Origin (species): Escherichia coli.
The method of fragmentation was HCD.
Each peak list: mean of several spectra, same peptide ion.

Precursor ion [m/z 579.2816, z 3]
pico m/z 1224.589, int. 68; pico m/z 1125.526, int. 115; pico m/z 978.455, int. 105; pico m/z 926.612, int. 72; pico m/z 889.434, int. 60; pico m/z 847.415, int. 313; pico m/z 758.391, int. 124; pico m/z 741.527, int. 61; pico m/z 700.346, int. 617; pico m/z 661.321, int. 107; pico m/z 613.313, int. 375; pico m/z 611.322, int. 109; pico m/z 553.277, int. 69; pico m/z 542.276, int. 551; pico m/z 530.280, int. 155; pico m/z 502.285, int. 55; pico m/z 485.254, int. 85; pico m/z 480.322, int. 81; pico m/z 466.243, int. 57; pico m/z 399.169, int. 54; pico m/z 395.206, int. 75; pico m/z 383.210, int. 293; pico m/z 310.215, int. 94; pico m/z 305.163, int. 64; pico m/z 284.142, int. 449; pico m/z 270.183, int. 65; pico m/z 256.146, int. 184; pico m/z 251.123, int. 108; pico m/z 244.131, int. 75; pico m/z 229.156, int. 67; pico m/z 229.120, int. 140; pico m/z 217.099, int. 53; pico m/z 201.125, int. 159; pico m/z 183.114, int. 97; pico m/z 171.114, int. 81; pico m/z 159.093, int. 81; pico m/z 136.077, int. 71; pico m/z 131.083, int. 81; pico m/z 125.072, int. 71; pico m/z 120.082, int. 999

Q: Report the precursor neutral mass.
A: 1734.823 Da, obtained as 3 × (m/z − 1.00728).

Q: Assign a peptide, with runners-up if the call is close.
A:
#1 LDPWVFMFSAGYRF: 0.99

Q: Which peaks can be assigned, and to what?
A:
120.082	Imm-F
136.077	Imm-Y
159.093	Imm-W
201.125	a2
229.120	b2
256.146	int(PW-CO)
284.142	int(PW)
305.163	y2-NH3
383.210	int(PWV)
399.169	int(DPW)
485.254	y3
530.280	int(PWVF)
542.276	y4
611.322	b5
613.313	y5
661.321	int(PWVFM)
700.346	y6
758.391	b6
847.415	y7
889.434	b7
978.455	y8
1125.526	y9
1224.589	y10

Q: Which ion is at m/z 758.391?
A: m/z 758.391 is labelled b6, which refers to the first 6 residues (LDPWVF), charge 1+.

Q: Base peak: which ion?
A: What appears at m/z 120.082 is Imm-F, namely the immonium ion of phenylalanine.